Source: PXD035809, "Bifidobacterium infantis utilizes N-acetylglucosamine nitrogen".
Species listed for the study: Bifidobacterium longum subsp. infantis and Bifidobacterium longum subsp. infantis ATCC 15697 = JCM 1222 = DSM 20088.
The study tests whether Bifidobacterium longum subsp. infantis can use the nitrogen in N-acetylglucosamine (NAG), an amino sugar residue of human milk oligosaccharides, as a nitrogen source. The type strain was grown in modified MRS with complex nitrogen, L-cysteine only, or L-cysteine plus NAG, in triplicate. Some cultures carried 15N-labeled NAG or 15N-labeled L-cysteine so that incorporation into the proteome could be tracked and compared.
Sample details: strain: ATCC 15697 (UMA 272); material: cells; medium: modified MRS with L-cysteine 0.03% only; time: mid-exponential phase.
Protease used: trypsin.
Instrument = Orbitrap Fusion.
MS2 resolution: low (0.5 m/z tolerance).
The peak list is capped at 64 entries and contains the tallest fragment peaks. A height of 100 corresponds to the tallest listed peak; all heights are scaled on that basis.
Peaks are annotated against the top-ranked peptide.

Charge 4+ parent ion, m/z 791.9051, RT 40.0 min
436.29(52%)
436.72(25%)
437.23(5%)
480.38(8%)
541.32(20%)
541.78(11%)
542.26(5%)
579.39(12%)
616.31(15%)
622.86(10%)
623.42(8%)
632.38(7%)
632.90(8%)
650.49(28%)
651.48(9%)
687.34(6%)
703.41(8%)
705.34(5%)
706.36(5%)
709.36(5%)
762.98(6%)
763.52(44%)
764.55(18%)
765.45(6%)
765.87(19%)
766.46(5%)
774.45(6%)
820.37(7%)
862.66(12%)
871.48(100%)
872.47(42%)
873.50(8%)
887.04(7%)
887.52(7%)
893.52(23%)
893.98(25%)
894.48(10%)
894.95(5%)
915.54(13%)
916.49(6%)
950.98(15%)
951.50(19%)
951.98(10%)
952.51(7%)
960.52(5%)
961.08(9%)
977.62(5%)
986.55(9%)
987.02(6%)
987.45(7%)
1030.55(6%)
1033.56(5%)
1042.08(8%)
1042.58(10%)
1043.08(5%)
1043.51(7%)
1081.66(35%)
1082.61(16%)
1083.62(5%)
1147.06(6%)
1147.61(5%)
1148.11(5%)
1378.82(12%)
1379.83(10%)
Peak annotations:
871.48	y(8)
436.29	y(8)^2
763.52	b(8)
872.47	y(8)+i
1081.66	y(10)
650.49	b(7)
893.52	y(16)^2
541.32	y(10)^2
764.55	b(8)+i
1082.61	y(10)+i
950.98	y(17)^2
862.66	b(9)
579.39	b(6)
622.86	y(11)^2
1042.58	b(20)^2
651.48	b(7)+i
961.08	b(19)^2
986.55	y(18)^2
480.38	b(5)
703.41	y(6)
887.52	b(18)-H2O^2
632.38	b(7)-H2O
774.45	y(7)
687.34	y(12)^2
977.62	b(10)
1147.61	b(22)^2
1033.56	b(20)-H2O^2
Proposed sequence: LGIPVVAIVDTN(+0.98)ADPDTVEYPIPANDDAIR [moderate] or LGIPVVAIVDTNADPDTVEYPIPANDDAIR via the M+1 peak [very weak]
The extra dalton could be deamidation or an isotope peak.
Source protein: Small ribosomal subunit protein uS2 (rpsB, B7GQR8)
Species: Bifidobacterium longum
Precursor neutral mass: 3163.591 Da